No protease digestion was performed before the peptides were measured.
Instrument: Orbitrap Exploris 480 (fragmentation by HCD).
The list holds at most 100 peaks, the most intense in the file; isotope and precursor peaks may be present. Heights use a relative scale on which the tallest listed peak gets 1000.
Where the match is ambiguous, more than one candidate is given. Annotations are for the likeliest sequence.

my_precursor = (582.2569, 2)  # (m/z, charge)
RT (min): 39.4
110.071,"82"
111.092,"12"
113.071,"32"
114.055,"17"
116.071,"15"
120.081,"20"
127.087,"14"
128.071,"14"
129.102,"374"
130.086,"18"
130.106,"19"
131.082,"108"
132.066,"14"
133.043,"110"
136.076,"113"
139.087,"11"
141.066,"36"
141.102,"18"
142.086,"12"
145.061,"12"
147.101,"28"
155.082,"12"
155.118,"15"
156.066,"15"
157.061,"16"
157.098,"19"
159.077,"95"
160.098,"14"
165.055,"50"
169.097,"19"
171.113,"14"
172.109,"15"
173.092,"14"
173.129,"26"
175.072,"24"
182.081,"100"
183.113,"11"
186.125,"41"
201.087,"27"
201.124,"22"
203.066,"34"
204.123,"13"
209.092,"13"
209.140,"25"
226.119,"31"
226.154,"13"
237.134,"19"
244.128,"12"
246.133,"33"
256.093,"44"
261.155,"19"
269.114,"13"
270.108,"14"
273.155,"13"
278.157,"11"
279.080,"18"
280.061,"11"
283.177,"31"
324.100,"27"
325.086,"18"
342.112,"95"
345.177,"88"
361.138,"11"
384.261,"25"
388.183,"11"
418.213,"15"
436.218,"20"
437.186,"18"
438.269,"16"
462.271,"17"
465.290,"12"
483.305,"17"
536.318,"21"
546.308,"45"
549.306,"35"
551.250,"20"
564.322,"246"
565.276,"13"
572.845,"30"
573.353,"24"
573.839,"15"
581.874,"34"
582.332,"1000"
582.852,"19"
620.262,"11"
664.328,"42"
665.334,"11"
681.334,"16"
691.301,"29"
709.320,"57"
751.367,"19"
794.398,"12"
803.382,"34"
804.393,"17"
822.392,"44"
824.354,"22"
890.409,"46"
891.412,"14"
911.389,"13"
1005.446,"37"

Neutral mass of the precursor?
Computed: 1162.499 Da. Method: (m/z − 1.00728) × 2.

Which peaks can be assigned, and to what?
182.081 y1 +Y | 342.112 y2 +C[Carbamidomethyl] | 803.382 y6 | 890.409 y7 +S | 1005.446 y8 +D | 159.077 b2 +AS | 361.138 b4 +DS | 709.320 b7 +GKY | 822.392 b8 +L | 324.100 y2-H2O | 437.186 y7-NH3(2+) | 141.066 b2-H2O | 256.093 b3-H2O | 691.301 b7-H2O | 131.082 a2 | 273.155 internal SGK | 388.183 internal DSGK | 436.218 internal SGKY | 462.271 internal GKYL | 133.043 imm. C(cam) | 136.076 imm. Y | 891.412 y7 isotope

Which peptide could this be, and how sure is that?
#1 ASDSGKYLC[Carbamidomethyl]Y - 99%

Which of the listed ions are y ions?
y1, y2, y6, y7 and y8.